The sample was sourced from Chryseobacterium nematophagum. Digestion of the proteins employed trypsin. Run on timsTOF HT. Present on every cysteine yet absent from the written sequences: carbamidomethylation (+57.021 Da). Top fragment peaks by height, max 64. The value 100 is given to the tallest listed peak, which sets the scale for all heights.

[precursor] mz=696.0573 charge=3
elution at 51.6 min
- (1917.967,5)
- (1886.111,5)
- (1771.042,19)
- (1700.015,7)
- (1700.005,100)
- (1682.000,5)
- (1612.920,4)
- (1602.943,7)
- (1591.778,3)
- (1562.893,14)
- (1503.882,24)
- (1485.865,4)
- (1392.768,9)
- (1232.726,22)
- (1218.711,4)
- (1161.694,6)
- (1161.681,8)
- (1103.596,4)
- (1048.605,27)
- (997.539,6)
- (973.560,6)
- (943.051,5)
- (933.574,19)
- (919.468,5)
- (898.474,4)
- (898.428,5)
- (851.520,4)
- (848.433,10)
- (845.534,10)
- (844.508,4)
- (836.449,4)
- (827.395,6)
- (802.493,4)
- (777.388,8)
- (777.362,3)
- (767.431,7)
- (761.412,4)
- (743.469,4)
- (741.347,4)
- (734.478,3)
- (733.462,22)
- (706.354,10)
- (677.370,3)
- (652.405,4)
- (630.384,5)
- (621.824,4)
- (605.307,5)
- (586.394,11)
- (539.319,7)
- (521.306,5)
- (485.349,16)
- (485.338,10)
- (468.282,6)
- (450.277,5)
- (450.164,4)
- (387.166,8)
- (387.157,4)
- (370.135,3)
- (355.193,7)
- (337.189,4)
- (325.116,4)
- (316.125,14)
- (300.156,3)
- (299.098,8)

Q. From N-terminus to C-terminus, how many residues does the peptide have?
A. A total of 20 residues.

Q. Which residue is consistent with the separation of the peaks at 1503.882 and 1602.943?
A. The spacing of 99.061 matches valine (V), whose residue mass is 99.068.

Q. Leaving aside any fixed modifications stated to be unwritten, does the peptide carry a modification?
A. None to report.

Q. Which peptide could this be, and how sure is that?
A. SNNAPVGTIAIDSIFTPIKK
Match probability: 0.99
Runners-up: none

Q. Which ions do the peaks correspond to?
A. 299.098: b3-NH3 | 300.156: int AID | 316.125: b3 | 370.135: b4-NH3 | 387.166: b4 | 468.282: int PVGTI | 485.349: y4 | 539.319: int PVGTIA | 586.394: y5 | 733.462: y6 | 741.347: b8 | 933.574: y8 | 943.051: y18^2+ | 1048.605: y9 | 1161.694: y10 | 1232.726: y11 | 1485.865: y14-H2O | 1503.882: y14 | 1602.943: y15 | 1682.000: y16-H2O | 1700.005: y16 | 1771.042: y17

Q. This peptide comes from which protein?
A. DNA-directed RNA polymerase subunit alpha (rpoA, A0A3M7LGB1), residues 160 to 179.